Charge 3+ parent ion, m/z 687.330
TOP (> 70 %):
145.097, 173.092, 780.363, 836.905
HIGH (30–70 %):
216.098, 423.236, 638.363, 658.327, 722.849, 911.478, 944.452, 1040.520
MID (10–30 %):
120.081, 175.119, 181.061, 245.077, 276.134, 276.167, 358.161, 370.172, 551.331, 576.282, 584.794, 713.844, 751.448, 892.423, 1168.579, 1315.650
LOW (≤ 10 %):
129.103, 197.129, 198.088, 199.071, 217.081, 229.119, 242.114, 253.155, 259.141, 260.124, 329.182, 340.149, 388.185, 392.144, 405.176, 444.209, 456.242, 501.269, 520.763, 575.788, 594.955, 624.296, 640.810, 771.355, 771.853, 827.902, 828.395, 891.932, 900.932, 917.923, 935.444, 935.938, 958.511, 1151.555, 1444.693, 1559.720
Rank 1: TASQLDEFQEC[Carbamidomethyl]LSKFTR
Probability correct: 0.99
Not ruled out: -
Mods: carbamidomethylation on C11
Chemical formula: C88H138N24O31S
Explained intensity: 94%
Bonds covered: 15 of 16
Measured neutral mass: 2058.968 Da
Stretches of unproven order: T1-A2
Ions assigned: 120.081 immonium F, 145.097 a2, 173.092 b2, 175.119 y1, 198.088 internal SQ-18, 216.098 internal SQ, 217.081 internal DE-28, 229.119 internal LD, 242.114 b3-18, 245.077 internal DE, 259.141 y2-17, 260.124 b3, 276.134 internal FQ, 276.167 y2, 329.182 internal SQL, 340.149 internal LDE-18, 358.161 internal LDE, 370.172 b4-18, 388.185 b4, 392.144 internal DEF, 405.176 internal EFQ, 423.236 y3, 444.209 internal SQLD, 456.242 y7^2, 501.269 b5, 520.763 y8^2, 551.331 y4, 575.788 y9-18^2, 576.282 y9-17^2, 584.794 y9^2, 638.363 y5, 658.327 y10^2, 713.844 y11-18^2, 722.849 y11^2, 751.448 y6, 771.355 y12-18^2, 771.853 y12-17^2, 780.363 y12^2, 827.902 y13-18^2, 828.395 y13-17^2, 836.905 y13^2, 891.932 y14-18^2, 892.423 y14-17^2, 900.932 y14^2, 911.478 y7, 935.444 y15-18^2, 935.938 y15-17^2, 944.452 y15^2, 1040.520 y8, 1151.555 y9-17, 1168.579 y9, 1315.650 y10, 1444.693 y11, 1559.720 y12

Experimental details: Sample details: run type: standard. The fragments were produced by HCD. Source: synthetic peptides.